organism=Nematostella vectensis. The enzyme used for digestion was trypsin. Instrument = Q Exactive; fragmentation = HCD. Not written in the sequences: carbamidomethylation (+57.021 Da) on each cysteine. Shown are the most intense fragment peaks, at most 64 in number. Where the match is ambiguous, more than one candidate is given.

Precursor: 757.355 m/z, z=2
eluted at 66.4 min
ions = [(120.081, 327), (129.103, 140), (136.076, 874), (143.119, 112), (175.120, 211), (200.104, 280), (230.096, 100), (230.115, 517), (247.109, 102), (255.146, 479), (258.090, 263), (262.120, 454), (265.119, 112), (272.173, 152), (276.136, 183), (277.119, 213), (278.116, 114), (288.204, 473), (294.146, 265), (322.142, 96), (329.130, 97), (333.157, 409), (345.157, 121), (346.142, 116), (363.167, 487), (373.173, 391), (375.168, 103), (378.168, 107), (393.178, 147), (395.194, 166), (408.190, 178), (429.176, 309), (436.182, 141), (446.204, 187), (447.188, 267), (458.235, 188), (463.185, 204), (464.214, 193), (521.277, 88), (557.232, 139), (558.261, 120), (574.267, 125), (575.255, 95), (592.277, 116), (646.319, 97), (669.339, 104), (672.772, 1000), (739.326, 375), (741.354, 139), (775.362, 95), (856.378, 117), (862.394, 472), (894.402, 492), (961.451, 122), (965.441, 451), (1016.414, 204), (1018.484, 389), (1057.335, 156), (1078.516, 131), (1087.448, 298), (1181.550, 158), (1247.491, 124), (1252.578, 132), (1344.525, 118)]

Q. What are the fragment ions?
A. 175.120: y1; 458.235: y4; 646.319: y6; 775.362: y7; 862.394: y8; 1018.484: y10; 1181.550: y11; 1252.578: y12; 262.120: b2; 333.157: b3; 373.173: GVSE internal; 120.081: immonium F; 136.076: immonium Y

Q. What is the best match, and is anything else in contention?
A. FNAYGVSESTPADR
ID confidence: 99%

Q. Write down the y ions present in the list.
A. y1, y4, y6, y7, y8, y10, y11 and y12.